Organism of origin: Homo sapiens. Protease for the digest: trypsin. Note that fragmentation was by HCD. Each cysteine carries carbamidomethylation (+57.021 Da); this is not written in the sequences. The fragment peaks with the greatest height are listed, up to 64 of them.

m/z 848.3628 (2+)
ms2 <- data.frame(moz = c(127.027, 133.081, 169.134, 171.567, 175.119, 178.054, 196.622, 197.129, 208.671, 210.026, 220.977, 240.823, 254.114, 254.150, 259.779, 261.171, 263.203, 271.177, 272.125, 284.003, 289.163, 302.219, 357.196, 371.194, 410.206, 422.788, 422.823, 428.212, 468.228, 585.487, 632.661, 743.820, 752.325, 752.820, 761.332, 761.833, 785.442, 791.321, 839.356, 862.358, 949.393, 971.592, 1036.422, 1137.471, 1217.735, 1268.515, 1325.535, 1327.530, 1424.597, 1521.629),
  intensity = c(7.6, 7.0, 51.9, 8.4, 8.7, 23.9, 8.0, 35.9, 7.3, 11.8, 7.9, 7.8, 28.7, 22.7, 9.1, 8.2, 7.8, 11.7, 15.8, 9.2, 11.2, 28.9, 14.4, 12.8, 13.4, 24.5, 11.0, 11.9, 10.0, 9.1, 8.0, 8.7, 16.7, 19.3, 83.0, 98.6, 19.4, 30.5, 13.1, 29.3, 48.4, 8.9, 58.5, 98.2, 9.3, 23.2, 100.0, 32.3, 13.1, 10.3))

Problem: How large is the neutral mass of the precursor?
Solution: The m/z less the proton mass (1.00728), all multiplied by 2, is 1694.711 Da.

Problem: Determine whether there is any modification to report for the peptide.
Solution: No modification to report.

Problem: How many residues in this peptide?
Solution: Residues: 16.

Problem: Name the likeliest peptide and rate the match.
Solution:
#1 SSPVGMTSSACNNNNR, confident, 99%

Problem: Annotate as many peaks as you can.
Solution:
1325.535  y(12)
761.833  y(14)^2 13C
1137.471  y(10)
761.332  y(14)^2
1036.422  y(9)
169.134  int PV-CO
949.393  y(8)
197.129  int PV
791.321  y(6)
862.358  y(7)
254.114  b(3)-H2O
1268.515  y(11)
254.150  int PVG
752.820  y(14)-NH3^2
752.325  y(14)-H2O^2
272.125  b(3)
410.206  b(5)-H2O
1424.597  y(13)
839.356  parent-H2O^2
371.194  b(4)
428.212  b(5)
289.163  y(2)
175.119  y(1)

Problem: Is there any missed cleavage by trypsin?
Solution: Missed cleavages: none.

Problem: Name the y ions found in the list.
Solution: y1, y2, y6, y7, y8, y9, y10, y11, y12, y13 and y14.

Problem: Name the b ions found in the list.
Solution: b3, b4 and b5.

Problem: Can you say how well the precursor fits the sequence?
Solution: m/z calculated: 848.3623. Resulting error: +0.6 ppm.